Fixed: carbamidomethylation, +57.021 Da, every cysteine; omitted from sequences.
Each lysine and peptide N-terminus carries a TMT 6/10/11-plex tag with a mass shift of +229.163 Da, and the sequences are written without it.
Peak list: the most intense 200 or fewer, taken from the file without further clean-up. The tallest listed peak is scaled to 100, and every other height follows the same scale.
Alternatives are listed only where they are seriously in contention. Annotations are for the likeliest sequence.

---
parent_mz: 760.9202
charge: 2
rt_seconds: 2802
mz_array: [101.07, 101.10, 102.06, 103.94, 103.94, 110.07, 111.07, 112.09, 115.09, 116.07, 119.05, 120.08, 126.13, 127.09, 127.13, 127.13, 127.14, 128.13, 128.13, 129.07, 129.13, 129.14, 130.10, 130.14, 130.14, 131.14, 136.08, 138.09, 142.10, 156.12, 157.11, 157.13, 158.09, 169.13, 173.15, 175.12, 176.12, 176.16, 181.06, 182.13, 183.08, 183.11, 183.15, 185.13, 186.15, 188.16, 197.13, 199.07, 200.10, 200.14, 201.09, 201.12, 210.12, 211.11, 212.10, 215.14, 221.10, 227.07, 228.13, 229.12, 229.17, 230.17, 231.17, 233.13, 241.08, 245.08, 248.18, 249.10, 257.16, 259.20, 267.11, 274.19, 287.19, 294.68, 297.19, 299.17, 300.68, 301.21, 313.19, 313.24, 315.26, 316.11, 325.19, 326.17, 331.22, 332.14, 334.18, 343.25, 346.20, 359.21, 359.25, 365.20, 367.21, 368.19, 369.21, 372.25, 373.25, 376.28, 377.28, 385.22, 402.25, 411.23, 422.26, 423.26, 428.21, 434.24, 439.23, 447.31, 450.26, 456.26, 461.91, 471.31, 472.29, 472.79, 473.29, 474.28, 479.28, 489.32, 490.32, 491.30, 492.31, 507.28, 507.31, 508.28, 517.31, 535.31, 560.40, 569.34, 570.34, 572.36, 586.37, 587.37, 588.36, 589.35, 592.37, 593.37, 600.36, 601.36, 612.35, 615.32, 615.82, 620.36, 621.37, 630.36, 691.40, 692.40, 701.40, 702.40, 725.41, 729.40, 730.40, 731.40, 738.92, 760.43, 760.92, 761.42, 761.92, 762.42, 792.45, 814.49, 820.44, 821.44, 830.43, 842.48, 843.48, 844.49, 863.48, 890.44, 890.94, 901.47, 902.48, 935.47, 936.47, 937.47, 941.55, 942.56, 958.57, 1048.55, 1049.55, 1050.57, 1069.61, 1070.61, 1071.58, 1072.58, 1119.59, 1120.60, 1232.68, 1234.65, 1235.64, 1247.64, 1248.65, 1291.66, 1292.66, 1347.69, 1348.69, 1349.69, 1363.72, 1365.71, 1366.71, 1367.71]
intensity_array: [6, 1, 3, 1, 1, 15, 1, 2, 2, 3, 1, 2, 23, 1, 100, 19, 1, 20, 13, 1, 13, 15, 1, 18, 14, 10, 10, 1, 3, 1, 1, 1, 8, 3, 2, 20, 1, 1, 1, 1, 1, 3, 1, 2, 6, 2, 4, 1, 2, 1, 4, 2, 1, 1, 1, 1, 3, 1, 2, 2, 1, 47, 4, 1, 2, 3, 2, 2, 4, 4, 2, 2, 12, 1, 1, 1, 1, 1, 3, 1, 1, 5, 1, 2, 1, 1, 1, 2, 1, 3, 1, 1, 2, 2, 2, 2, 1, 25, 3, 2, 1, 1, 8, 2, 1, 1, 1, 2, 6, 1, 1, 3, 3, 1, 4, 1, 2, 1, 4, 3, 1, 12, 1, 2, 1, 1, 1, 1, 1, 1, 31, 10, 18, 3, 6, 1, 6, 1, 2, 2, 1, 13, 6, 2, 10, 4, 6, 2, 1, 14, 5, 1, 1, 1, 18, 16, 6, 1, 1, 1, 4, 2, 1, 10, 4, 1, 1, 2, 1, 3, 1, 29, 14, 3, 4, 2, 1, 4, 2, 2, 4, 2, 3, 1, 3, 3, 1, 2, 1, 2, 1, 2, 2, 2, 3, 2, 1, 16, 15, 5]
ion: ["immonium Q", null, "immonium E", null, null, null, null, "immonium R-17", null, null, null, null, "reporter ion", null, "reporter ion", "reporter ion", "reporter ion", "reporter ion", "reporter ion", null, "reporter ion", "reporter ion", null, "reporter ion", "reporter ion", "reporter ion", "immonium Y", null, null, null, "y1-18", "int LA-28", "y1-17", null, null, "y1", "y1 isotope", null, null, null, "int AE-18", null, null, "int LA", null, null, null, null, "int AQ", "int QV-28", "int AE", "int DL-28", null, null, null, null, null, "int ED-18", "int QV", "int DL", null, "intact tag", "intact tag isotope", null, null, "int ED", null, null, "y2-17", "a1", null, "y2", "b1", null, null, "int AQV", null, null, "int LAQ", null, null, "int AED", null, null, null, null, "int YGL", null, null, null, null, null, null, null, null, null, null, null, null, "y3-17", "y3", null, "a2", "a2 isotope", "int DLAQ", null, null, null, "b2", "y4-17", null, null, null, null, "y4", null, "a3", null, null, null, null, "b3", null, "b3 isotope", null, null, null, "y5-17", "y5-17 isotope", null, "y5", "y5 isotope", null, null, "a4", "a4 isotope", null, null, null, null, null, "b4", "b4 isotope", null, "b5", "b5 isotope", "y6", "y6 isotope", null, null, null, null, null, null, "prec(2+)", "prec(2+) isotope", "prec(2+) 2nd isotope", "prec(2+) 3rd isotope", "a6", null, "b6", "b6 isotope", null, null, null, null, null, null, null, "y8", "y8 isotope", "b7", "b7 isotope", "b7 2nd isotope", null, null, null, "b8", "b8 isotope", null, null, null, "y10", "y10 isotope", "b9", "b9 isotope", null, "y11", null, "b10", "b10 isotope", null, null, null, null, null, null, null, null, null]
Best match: GYGLAEDLAQVR
Conf.: 0.99
PTMs: only the fixed ones; Elemental formula: C64[13C]4H110N17[15N]O21; Share of listed intensity explained: 69%; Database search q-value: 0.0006
Looks chimeric with: ELQELVQYPVEHPDK, 3+, precursor 761.42. Ions: y1 376.28, b2 472.29, y2 491.30, y3 588.36, b3 600.36, y4 725.41, b4 729.40, b5 842.48, b6 941.55, b7 1069.61, b8 1232.68

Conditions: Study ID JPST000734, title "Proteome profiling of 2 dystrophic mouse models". The analysed material came from Mus musculus. The sample: strain: C57BL/6 background; material: tibialis anterior muscle; health: mixed: healthy and Duchenne muscular dystrophy models; time: 80 weeks of age; multiplexed genotypes: wild type, mdx, mdx52 (3 mice each); fraction: IEF fraction 38. Digestion of the proteins employed trypsin. For these measurements the instrument was Q Exactive and fragmentation was done by HCD.